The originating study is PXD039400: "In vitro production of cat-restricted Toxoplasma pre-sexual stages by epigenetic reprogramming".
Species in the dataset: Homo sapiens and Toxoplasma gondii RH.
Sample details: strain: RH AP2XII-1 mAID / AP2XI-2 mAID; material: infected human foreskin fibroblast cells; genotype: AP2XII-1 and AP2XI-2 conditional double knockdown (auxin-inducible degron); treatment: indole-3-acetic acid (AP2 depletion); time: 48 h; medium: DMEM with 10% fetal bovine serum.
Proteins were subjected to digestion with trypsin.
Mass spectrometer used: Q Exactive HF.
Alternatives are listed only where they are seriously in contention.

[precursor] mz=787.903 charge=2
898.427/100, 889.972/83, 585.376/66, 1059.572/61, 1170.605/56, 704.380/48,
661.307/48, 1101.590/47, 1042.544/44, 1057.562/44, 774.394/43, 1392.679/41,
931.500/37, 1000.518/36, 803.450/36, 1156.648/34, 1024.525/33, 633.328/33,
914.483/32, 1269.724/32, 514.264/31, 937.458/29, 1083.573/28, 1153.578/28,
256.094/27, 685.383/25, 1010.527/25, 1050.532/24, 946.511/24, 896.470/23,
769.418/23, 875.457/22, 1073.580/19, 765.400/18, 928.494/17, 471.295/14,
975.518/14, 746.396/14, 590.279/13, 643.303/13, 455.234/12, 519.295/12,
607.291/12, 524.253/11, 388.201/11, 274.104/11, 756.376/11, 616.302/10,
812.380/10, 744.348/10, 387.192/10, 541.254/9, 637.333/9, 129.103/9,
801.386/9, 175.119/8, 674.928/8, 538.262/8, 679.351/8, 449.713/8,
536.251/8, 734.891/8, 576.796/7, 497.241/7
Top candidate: DSAIQQQVANLQMK selected as M+1 90%
Mods: none; Formula: C65H112N20O23S; Calculated mass: 1572.7930 Da; Matched intensity: 28%; Bond coverage: 8 of 13; Measured neutral mass: 1573.791 Da (M+1 peak); Stretches of unproven order: D1-A3, L11-K14
Explained peaks: y9 = 1059.57; y10-NH3 = 1170.61; y6 = 704.38; y9-NH3 = 1042.54; y8 = 931.50; y7 = 803.45; y5 = 633.33; y8-NH3 = 914.48; b3-H2O = 256.09; b6 = 643.30; y4 = 519.30; y3-H2O = 388.20; b3 = 274.10; y5-NH3 = 616.30; b4 = 387.19; y1-H2O = 129.10; b5-H2O = 497.24
Apparently also in the isolation window: ALSDHHIYLEGTLLKPNM[+15.9949]VTPGHAC[+57.0215]TQK (4+, m/z 787.65): y4 = 536.25; y5 = 607.29; b6 = 661.31; y6 = 744.35; b7 = 774.39; y8 = 898.43; b8 = 937.46; b9 = 1050.53